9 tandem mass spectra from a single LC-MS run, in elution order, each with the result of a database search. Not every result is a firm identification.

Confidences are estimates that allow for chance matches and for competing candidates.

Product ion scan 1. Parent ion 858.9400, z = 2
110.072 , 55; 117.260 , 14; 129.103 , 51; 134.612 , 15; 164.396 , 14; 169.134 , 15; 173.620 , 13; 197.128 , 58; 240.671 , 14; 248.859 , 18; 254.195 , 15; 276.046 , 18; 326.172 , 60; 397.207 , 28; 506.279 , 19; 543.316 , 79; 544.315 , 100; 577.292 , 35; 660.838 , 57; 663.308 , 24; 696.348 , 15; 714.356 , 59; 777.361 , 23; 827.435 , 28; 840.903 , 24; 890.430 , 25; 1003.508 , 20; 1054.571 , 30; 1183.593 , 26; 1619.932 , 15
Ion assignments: y7 577.292, y8 +H 714.356, y9 +I 827.435, y11 +NI 1054.571, y12 +E 1183.593, y13²⁺ +H 660.838, y14²⁺ +A 696.348, b2 +[Delta:H(2)C(2)]-VA 197.128, b3 +E 326.172, b4 +A 397.207, b6 +HE 663.308, b7 +N 777.361, b8 +I 890.430, b9 +I 1003.508, y1-H2O 129.103, a2 169.134, Imm-H 110.072
Likeliest peptide: [Delta:H(2)C(2)]-VAEAHENIIHGSGATGK
Conf.: 0.85
Close rivals: nothing close
Calculated mass: 1715.8591 Da; Explained intensity: 63%

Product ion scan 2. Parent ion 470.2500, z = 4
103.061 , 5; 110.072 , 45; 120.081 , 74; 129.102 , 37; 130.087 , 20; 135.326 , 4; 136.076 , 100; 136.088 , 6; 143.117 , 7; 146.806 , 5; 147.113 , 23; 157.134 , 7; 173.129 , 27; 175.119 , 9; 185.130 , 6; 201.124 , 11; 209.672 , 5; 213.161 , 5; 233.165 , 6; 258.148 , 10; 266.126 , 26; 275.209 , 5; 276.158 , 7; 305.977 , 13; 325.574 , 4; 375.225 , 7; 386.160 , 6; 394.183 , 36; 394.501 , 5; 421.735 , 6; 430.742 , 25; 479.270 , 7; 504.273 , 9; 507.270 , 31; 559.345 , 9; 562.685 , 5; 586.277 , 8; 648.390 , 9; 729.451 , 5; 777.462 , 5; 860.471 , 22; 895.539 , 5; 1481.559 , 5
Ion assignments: y1 +K 147.113, y2 +K 275.209, y5 +HHV 648.390, y7 +PD 860.471, y7²⁺ 430.742, y8²⁺ +F 504.273, b2 +HQ 266.126, b4 +GA 394.183, b5 +L 507.270, y1-H2O 129.102, y1-NH3 130.087, y7-H2O²⁺ 421.735, a5 479.270, internal AL-CO 157.134, internal SL-CO 173.129, internal AL 185.130, internal SL 201.124, internal PDHHV 586.277, Imm-H 110.072, Imm-F 120.081, Imm-Y 136.076
Likeliest peptide: HQGALYSLFPDHHVKK selected as M+1
Conf.: 0.99
Close rivals: nothing close
Calculated mass: 1875.9744 Da; Explained intensity: 80%

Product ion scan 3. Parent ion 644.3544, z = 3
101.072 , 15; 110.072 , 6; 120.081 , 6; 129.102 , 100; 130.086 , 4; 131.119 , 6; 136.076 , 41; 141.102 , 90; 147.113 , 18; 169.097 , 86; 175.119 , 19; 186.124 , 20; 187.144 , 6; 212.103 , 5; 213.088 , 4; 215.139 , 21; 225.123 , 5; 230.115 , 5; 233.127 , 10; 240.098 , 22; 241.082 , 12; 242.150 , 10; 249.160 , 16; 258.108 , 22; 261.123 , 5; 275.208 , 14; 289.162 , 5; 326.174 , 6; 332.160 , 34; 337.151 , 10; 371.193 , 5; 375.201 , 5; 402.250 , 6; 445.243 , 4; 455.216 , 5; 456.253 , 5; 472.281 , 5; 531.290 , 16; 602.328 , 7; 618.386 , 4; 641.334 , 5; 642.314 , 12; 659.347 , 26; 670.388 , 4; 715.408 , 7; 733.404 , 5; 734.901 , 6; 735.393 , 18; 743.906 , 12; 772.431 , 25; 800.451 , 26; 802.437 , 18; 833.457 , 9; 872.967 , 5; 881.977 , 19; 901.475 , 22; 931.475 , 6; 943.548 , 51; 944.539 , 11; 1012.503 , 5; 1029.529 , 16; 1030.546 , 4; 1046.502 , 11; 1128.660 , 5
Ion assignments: y1 +K 147.113, y2 +K 275.208, y5 +ETL 618.386, y6 +D 733.404, y8 +PL 943.548, y8²⁺ 472.281, y10 +GK 1128.660, y13²⁺ +QET 743.906, y14²⁺ +L 800.451, y15²⁺ +Y 881.977, b2 +[Delta:H(2)C(2)]-AA 169.097, b3 +Y 332.160, b4 +L 445.243, y1-H2O 129.102, y1-NH3 130.086, y6-H2O 715.408, y13-H2O²⁺ 734.901, y13-NH3²⁺ 735.393, y15-H2O²⁺ 872.967, a2 141.102, internal GK 186.124, internal TL-CO 187.144, internal TL 215.139, internal QE-CO 230.115, internal QE-H2O 240.098, internal LQ 242.150, internal QE 258.108, internal LQE 371.193, internal PLDE 455.216, Imm-Q 101.072, Imm-Y 136.076
Likeliest peptide: [Delta:H(2)C(2)]-AAYLQETGKPLDETLKK
Conf.: 0.80
Close rivals: nothing close

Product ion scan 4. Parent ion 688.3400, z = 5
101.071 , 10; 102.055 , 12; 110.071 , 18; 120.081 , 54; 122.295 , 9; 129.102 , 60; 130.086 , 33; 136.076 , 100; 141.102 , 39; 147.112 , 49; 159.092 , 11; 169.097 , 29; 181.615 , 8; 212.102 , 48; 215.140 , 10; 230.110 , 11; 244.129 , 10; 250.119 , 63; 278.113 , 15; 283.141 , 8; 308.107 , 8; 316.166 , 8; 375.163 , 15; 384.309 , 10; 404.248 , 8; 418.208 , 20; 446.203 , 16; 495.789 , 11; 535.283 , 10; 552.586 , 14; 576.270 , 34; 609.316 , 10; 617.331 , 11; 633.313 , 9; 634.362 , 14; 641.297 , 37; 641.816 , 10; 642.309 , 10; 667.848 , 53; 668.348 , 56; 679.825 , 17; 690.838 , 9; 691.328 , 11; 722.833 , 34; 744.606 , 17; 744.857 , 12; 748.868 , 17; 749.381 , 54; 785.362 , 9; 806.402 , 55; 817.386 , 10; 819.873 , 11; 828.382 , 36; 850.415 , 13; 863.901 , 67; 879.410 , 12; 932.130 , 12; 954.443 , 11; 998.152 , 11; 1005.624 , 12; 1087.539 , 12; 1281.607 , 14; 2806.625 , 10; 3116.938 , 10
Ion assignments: y1 +K 147.112, y4 +SAV 404.248, y5 +M 535.283, y6 +V 634.362, y9²⁺ +LDK 495.789, y11²⁺ +QD 617.331, y12²⁺ +T 667.848, y13²⁺ +Y 749.381, y14²⁺ +N 806.402, b2 +AP 169.097, b3 +N 283.141, b4 +Y 446.203, b15²⁺ 863.901, b15³⁺ 576.270, y1-H2O 129.102, y1-NH3 130.086, a2 141.102, a4 418.208, internal PN 212.102, internal DK 244.129, internal NY-CO 250.119, internal NY 278.113, internal PNY 375.163, Imm-Q 101.071, Imm-E 102.055, Imm-H 110.071, Imm-F 120.081, Imm-Y 136.076, y12²⁺ 13C 668.348
Likeliest peptide: APNYPTEGNHRVEFNVNYTQDLDKVMSAVK selected as M+1
Conf.: 0.90
Close rivals: nothing close
Calculated mass: 3435.6518 Da; Explained intensity: 68%

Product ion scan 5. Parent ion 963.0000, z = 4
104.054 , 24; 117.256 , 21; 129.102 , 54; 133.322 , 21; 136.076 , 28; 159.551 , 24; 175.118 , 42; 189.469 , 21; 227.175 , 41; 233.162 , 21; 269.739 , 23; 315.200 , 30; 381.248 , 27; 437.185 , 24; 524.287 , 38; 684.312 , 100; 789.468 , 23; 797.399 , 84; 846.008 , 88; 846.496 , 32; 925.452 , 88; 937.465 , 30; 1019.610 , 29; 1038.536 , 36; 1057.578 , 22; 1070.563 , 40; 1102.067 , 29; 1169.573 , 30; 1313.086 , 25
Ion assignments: y1 +R 175.118, y4 +SYV 524.287, y5 +C[Carbamidomethyl] 684.312, y6 +L 797.399, y7 +Q 925.452, y8 +L 1038.536, y9 +M 1169.573, b15²⁺ 789.468, b16²⁺ +I 846.008, internal LI 227.175, Imm-M 104.054, Imm-Y 136.076
Likeliest peptide: LKELQGSAAVEKIPLIPSTPEEMSEMLQLC[Carbamidomethyl]SYVR selected as M+2
Conf.: 0.90
Close rivals: nothing close
Calculated mass: 3845.9617 Da; Explained intensity: 57%

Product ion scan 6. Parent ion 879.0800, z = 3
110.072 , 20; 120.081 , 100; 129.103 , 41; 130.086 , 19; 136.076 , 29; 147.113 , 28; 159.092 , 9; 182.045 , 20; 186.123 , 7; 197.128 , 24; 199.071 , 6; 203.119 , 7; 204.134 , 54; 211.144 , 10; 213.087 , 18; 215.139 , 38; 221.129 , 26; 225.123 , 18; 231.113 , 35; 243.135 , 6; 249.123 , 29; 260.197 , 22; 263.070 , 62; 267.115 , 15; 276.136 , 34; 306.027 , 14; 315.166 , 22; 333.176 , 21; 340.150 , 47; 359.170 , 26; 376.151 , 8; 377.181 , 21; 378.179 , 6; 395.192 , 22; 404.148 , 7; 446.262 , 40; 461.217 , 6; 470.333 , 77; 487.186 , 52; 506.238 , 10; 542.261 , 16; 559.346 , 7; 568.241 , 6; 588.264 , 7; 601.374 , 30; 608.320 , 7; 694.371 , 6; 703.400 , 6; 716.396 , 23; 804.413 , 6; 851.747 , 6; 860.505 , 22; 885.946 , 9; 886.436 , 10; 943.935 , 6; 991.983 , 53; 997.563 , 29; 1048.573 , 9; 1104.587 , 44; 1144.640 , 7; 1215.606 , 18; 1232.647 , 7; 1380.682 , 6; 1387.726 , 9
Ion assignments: y1 +K 147.113, y2 +G 204.134, y3 +E 333.176, y4 +L 446.262, y5 +I 559.346, y8 +TSL 860.505, y9 +H 997.563, y10 +F 1144.640, y12 +GW 1387.726, y12²⁺ 694.371, y14²⁺ +GY 804.413, y15²⁺ +Y 885.946, y17²⁺ +PD 991.983, b2 +EL 243.135, y1-H2O 129.103, y1-NH3 130.086, y2-H2O 186.123, y3-H2O 315.166, b2-H2O 225.123, b3-H2O 340.150, b4-H2O 487.186, b5-CH4SO 588.264, a2 215.139, internal PD 213.087, internal DM[Oxidation] 263.070, internal LDM[Oxidation] 376.151, Imm-H 110.072, Imm-F 120.081, Imm-Y 136.076, Imm-W 159.092
Likeliest peptide: ELDM[Oxidation]FPDYGYGWFHTSLILEGK selected as M+1
Conf.: 0.99
Close rivals: nothing close
Calculated mass: 2633.2148 Da; Explained intensity: 57%

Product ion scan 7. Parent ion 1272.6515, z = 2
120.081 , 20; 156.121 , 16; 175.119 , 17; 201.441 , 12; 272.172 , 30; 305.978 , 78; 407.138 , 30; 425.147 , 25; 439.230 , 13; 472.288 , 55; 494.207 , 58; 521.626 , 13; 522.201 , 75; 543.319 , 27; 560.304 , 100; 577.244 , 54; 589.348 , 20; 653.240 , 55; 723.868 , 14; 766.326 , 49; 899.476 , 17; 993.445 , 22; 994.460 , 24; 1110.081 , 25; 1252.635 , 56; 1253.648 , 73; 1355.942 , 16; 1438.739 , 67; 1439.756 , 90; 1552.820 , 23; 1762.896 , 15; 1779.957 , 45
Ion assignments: y1 +R 175.119, y2 +P 272.172, y5 +FGL 589.348, y12 1252.635, y14 +SV 1438.739, b4 425.147, b5 +P 522.201, b6 +M 653.240, b7 +I 766.326, b9 +NL 993.445, b4-H2O 407.138, a5 494.207, Imm-F 120.081, y12 13C 1253.648
Likeliest peptide: C[Pyro-carbamidomethyl]PSPPMINLISVGGQHQGVFGLPR
Conf.: 0.35
Close rivals: nothing close

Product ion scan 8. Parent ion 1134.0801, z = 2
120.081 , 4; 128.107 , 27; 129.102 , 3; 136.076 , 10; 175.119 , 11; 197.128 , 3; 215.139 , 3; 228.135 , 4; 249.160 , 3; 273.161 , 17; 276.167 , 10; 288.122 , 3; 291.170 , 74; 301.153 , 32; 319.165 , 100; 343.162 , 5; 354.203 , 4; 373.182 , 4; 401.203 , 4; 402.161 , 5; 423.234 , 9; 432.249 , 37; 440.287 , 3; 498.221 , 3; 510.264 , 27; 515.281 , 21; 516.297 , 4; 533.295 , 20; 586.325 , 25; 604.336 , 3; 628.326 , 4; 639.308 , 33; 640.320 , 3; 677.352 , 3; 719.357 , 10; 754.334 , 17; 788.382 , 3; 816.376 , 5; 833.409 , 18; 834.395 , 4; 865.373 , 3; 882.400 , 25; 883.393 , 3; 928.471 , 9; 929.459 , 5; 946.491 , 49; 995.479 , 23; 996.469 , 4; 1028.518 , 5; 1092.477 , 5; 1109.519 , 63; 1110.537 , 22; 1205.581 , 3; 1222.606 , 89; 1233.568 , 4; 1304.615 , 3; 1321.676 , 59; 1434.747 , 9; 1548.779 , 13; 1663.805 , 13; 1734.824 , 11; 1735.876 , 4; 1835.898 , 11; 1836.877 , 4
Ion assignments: y1 +R 175.119, y2 +T 276.167, y3 +F 423.234, y4 +S 510.264, y5 +E 639.308, y6 +D 754.334, y7 +Q 882.400, y8 +L 995.479, y9 +N 1109.519, y10 +L 1222.606, y11 +V 1321.676, y12 +L 1434.747, y13 +N 1548.779, y14 +D 1663.805, y16 +TA 1835.898, b2 +[Acetyl]-IY 319.165, b3 +L 432.249, b4 +T 533.295, b5 +A 604.336, b6 +D 719.357, b7 +N 833.409, b8 +L 946.491, y7-NH3 865.373, y9-NH3 1092.477, y10-NH3 1205.581, b2-H2O 301.153, b4-H2O 515.281, b5-H2O 586.325, b7-NH3 816.376, b8-H2O 928.471, b8-NH3 929.459, b9-NH3 1028.518, a1 128.107, a2 291.170, internal LT-H2O 197.128, internal LT 215.139, internal NL 228.135, internal DNL 343.162, internal LTAD 401.203, internal TADN 402.161, internal NLVL 440.287, Imm-F 120.081, Imm-Y 136.076
Likeliest peptide: [Acetyl]-IYLTADNLVLNLQDESFTR
Conf.: 0.75
Close rivals: nothing close

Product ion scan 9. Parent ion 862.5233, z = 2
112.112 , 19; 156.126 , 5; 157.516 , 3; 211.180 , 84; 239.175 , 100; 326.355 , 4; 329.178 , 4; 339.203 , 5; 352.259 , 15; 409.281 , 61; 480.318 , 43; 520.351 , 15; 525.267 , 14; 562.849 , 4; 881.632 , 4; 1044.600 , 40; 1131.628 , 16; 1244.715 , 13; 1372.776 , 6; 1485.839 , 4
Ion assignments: y4 520.351, y10 1044.600, y11 +S 1131.628, y12 +L 1244.715, y14 +GA 1372.776, y15 +I 1485.839, b2 +[Delta:H(2)C(2)]-VL 239.175, b3 +I 352.259, b4 +G 409.281, b5 +A 480.318, a2 211.180, internal GALS 329.178, internal PGLA 339.203, internal PGLAAD 525.267
Likeliest peptide: [Delta:H(2)C(2)]-VLIGALSPGLAADFLLK
Conf.: 0.40
Close rivals: nothing close

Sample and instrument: Sample organism: Homo sapiens. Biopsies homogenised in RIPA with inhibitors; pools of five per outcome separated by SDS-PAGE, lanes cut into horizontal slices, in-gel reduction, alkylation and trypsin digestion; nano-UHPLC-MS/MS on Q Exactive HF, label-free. The sample: run type: fraction series; material: kidney cortex biopsy, pooled; fraction: gel slice 16. The digesting enzyme was trypsin. MS used: Q Exactive HF.